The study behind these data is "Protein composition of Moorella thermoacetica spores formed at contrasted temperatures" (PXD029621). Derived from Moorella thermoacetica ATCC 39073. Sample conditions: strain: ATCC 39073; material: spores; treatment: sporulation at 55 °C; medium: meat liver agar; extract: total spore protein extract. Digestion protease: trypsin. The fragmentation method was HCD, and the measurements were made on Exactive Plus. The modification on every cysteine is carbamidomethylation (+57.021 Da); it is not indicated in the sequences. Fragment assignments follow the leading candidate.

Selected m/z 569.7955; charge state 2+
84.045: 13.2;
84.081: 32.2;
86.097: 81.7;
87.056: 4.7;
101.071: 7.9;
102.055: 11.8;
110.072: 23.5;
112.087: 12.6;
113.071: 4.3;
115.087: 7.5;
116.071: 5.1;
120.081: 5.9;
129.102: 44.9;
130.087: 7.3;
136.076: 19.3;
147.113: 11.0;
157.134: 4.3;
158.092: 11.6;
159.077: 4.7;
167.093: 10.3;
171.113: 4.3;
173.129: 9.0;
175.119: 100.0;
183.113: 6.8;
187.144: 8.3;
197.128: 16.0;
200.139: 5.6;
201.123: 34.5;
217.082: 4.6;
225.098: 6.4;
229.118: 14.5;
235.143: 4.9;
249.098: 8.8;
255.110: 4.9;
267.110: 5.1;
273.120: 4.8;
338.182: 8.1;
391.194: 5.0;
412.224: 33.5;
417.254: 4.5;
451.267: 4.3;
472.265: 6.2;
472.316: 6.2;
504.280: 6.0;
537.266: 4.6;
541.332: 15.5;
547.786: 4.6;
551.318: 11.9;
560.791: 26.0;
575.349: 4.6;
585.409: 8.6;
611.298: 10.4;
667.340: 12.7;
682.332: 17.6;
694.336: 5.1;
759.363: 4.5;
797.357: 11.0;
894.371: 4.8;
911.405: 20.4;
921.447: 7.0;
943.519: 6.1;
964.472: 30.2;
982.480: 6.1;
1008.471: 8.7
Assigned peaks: y1 175.119 | y3 391.194 | y4 504.280 | y5 667.340 | y6^2 412.224 | b2 201.123 | b8 964.472 | y1-17 158.092 | y2-17 273.120 | y7-17 921.447 | y8-17 1008.471 | b2-18 183.113 | a2 173.129 | precursor-18^2 560.791 | int(TD) 217.082 | imm. L/I 86.097 | imm. R-17 112.087 | imm. Y 136.076
Candidate peptides:
* LSDRYITDR	99%
Elemental formula: C48H79N15O17; Precursor error: -1.2 ppm; Intensity explained: 48%; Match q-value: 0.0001; Order taken from the database: L1-S2, T7-D8